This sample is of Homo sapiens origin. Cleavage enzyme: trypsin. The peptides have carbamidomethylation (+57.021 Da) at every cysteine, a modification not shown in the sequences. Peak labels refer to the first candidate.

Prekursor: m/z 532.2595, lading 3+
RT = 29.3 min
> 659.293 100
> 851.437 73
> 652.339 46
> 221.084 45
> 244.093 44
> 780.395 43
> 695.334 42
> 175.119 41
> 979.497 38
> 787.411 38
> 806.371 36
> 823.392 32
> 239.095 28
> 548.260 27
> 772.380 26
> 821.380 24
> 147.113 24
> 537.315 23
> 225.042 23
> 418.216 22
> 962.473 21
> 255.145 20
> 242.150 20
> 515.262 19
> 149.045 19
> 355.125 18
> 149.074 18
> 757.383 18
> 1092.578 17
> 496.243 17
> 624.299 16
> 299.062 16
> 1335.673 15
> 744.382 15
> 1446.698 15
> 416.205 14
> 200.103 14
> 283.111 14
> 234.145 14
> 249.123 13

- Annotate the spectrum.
  147.113 y1, 234.145 y2, 496.243 y4, 624.299 y5, 695.334 y6, 823.392 y7, 416.205 b3, 659.293 b5, 772.380 b6, 806.371 y7-NH3, 744.382 a6

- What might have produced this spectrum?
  {"RMQDQLQAQDFSK": "99%"}

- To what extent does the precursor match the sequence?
  Calculated m/z 532.2596 implies an error of -0.2 ppm.

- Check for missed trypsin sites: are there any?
  Cleavage was missed after R1, for a total of 1.